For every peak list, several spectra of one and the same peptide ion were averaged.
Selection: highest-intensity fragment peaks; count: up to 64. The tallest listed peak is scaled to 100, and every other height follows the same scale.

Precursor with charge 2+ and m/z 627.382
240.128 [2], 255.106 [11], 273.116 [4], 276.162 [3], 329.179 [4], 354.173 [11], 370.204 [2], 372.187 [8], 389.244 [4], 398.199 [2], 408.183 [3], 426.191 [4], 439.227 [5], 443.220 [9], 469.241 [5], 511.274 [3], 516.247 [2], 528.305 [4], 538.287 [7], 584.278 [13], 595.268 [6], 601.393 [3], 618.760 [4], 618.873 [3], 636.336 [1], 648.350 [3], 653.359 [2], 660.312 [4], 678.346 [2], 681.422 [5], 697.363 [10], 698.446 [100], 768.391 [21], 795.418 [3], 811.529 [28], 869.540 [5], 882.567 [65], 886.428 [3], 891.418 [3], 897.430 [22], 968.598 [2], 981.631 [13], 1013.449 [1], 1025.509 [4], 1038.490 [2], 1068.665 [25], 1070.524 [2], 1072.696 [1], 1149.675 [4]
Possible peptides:
#1 NASVALPVILTR | very high
Elemental formula: C56H100N16O16
Monoisotopic mass: 1252.7503 Da
Share of listed intensity explained: 67%
Backbone bonds with an ion: 8 of 11
Residues whose order the peaks leave open: N1-A2, V8-I9, T11-R12
Peak annotations: 276.162 y2; 389.244 y3; 601.393 y5; 698.446 y6; 811.529 y7; 882.567 y8; 981.631 y9; 1068.665 y10; 273.116 b3; 372.187 b4; 443.220 b5; 653.359 b7; 681.422 y6-NH3; 255.106 b3-H2O; 354.173 b4-H2O; 426.191 b5-NH3; 538.287 b6-H2O; 329.179 ASVA internal

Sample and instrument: This one is from Zea mays. The data were collected using CID fragmentation.